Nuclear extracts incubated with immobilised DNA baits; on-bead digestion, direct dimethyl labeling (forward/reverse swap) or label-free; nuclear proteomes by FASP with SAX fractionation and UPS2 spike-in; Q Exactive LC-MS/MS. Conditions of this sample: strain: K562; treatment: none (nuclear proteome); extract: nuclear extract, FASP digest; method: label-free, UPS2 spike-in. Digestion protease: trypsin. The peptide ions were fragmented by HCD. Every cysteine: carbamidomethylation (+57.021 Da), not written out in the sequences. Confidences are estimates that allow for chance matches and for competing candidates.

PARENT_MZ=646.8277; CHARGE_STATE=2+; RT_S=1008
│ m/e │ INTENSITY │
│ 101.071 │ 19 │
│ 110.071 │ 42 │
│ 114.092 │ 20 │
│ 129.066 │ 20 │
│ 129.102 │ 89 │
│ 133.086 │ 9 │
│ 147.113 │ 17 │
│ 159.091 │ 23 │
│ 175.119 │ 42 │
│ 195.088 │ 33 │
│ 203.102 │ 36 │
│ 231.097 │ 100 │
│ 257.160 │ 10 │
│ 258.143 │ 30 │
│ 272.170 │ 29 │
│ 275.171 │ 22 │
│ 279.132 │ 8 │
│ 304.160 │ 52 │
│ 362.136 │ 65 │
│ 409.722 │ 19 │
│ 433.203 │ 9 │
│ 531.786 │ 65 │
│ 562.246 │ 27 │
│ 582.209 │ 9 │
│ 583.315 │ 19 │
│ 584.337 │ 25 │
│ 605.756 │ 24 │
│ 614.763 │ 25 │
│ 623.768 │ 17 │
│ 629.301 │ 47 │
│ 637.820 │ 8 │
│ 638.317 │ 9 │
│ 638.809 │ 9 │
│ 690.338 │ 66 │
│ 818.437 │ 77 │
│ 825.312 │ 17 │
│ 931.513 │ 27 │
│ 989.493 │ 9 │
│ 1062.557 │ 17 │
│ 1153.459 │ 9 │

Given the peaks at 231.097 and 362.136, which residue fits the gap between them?
The gap equals 131.039 and corresponds to methionine (M), which has a residue mass of 131.040.

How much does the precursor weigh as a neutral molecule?
1291.641 Da, i.e. (m/z − 1.00728) × 2.

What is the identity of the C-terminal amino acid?
Arginine, i.e. R.

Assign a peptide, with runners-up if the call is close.
TEMIKKEEER (firm)

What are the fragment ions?
231.10,b2
818.44,y6
690.34,y5
362.14,b3
531.79,y8++
304.16,y2
175.12,y1
203.10,a2
258.14,internal KE
931.51,y7
562.25,y4
409.72,y6++
1062.56,y8
638.32,precursor-NH3++
433.20,y3
989.49,b8
637.82,precursor-H2O++

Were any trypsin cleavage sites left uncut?
Cleavage was missed after K5 and K6, for a total of 2.

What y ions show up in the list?
y1, y2, y3, y4, y5, y6, y7 and y8.

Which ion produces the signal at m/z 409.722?
m/z 409.722: y6++, the last 6 residues (KKEEER), charge 2+.

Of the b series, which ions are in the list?
b2, b3 and b8.